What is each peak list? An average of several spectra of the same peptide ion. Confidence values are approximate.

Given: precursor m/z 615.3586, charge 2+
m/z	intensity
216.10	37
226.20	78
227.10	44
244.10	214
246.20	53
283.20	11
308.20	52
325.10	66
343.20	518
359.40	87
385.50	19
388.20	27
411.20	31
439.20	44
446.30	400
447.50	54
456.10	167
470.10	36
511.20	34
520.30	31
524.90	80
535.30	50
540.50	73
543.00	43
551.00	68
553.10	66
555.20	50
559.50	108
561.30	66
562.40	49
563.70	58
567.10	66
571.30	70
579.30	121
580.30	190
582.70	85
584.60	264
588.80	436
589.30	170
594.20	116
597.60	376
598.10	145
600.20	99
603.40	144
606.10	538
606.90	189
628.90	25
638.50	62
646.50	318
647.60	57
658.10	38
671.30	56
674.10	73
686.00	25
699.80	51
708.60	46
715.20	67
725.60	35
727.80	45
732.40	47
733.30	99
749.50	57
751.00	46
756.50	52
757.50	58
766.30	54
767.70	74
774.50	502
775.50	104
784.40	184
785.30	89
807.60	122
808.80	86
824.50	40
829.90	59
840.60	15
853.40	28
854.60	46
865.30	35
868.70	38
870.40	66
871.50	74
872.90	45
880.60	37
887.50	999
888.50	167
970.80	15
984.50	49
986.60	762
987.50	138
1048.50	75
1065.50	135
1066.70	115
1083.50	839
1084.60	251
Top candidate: NEVLQSLSLVK 99%
Modifications: none
Molecular formula: C54H96N14O18
Matched intensity: 59%
Cleavages seen: 9 of 10
Species: Schizosaccharomyces pombe
Order taken from the database: N1-E2
Identified fragments: y2 246.20, y3 359.40, y4 446.30, y5 559.50, y6 646.50, y7 774.50, y8 887.50, y9 986.60, b2 244.10, b3 343.20, b4 456.10, b6 671.30, b7 784.40, b8 871.50, b9 984.50, b10 1083.50, y7-NH3 757.50, b3-H2O 325.10, b4-NH3 439.20, b8-H2O 853.40, b10-H2O 1065.50, a2 216.10, parent-H2O^2 606.10, y6 13C 647.60, y7 13C 775.50, b7 13C 785.30, y8 13C 888.50, y9 13C 987.50, b10-H2O 13C 1066.70, b10 13C 1084.60

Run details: The biological source of the sample is Schizosaccharomyces pombe. Ion dissociation was performed by CID. Expect fragment mass errors of up to 0.5 m/z.